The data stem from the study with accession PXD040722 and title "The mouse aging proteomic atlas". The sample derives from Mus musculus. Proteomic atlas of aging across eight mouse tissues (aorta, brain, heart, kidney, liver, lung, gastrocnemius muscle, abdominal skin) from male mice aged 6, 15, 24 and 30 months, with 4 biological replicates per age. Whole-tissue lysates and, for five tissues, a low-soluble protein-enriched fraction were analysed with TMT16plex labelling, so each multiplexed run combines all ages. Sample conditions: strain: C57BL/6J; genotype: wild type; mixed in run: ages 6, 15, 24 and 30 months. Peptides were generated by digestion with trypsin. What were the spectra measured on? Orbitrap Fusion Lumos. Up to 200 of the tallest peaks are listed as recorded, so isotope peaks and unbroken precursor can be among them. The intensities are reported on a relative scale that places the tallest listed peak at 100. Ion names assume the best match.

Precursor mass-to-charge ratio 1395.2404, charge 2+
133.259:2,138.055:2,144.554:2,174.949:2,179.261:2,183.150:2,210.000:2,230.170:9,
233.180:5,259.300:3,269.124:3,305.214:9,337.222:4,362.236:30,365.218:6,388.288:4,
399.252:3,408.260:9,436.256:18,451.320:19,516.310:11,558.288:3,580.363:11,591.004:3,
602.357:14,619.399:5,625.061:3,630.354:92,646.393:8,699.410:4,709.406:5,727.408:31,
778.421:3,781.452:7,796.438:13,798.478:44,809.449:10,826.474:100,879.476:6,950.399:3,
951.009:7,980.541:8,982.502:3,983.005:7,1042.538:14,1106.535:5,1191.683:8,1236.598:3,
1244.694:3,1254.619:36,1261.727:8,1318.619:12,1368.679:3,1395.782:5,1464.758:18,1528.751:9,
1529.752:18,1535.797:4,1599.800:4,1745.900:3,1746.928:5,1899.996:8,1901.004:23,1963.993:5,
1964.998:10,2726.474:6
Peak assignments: 451.320 (y(1) +K[+304.2071]) | 580.363 (y(2) +E) | 709.406 (y(3) +E) | 796.438 (y(4) +S) | 1106.535 (y(6) +YM[+15.9949]) | 1318.619 (y(8) +PD) | 1528.751 (y(10) +PL) | 1599.800 (y(11) +A) | 1963.993 (y(15)) | 982.502 (y(15)++) | 362.236 (b(1) +[+304.2071]-G) | 516.310 (b(3) +PG) | 630.354 (b(4) +N) | 727.408 (b(5) +P) | 826.474 (b(6) +V) | 980.541 (b(8) +PG) | 1261.727 (b(11) +PLA) | 778.421 (y(4)-H2O) | 879.476 (y(5)-CH4SO) | 1042.538 (y(6)-CH4SO) | 1254.619 (y(8)-CH4SO) | 1464.758 (y(10)-CH4SO) | 1535.797 (y(11)-CH4SO) | 1899.996 (y(15)-CH4SO) | 809.449 (b(6)-NH3) | 1244.694 (b(11)-NH3) | 602.357 (a(4)) | 699.410 (a(5)) | 798.478 (a(6)) | 269.124 (int. PGN) | 365.218 (int. PGPL) | 436.256 (int. PGPLA) | 305.214 (intact tag) | 983.005 (y(15)++ isotope) | 1964.998 (y(15) isotope)
Suggested sequence: [+304.2071]-GPGNPVPGPLAPLPDYM[+15.9949]SEEK[+304.2071] (99%)
Modifications: a TMTpro tag on the N-terminus, oxidation on M17 and a TMTpro tag on K21
Chemical formula: C113[13C]14H199N25[15N]4O38S
Calculated monoisotopic mass: 2788.4603 Da
Mass error: +2.1 ppm
Matched intensity: 78%
Backbone bonds with an ion: 14 of 20